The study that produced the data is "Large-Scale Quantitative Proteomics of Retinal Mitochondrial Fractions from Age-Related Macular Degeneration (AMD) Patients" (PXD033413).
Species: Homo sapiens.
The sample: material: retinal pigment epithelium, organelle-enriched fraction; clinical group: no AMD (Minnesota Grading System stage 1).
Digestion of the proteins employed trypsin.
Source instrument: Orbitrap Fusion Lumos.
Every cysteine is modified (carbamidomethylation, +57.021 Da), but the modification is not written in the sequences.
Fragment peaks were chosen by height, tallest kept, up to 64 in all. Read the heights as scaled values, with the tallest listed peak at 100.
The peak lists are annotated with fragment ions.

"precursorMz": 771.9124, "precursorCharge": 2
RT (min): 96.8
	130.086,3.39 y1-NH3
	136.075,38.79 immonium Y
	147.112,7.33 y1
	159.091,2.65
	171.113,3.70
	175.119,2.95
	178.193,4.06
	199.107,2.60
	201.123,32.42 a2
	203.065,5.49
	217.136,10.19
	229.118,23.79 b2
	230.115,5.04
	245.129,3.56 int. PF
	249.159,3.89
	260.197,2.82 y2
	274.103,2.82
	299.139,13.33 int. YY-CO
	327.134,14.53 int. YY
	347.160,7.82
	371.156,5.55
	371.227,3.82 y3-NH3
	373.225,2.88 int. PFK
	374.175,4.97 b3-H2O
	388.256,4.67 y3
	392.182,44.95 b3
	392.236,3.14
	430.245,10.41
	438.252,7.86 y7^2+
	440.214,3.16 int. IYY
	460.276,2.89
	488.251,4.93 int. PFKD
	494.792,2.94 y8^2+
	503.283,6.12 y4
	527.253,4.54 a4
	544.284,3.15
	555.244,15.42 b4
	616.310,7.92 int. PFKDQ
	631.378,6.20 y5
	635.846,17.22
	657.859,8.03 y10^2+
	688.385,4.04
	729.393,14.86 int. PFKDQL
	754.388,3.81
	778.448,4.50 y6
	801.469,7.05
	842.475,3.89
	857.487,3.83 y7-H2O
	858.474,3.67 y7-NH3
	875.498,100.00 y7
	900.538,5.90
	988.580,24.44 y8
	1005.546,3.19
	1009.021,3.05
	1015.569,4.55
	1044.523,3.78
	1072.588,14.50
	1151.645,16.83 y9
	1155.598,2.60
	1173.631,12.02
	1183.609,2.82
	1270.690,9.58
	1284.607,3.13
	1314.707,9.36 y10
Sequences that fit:
1) DIYYLPFKDQLK: 0.99
Elemental formula: C75H111N15O20 | Monoisotopic mass: 1541.8130 Da | Precursor mass error: -1.8 ppm | Explained intensity: 72% | Cleavages seen: 10 of 11 | Species: Homo sapiens
Likely co-fragmented peptide: SDAPTGDVLLDEALK (2+, m/z 772.40): b2 203.07, b3 274.10, b4 371.16, y4 460.28, y6 688.39, y7 801.47, y8 900.54, y9 1015.57, y10 1072.59, y11 1173.63, y12 1270.69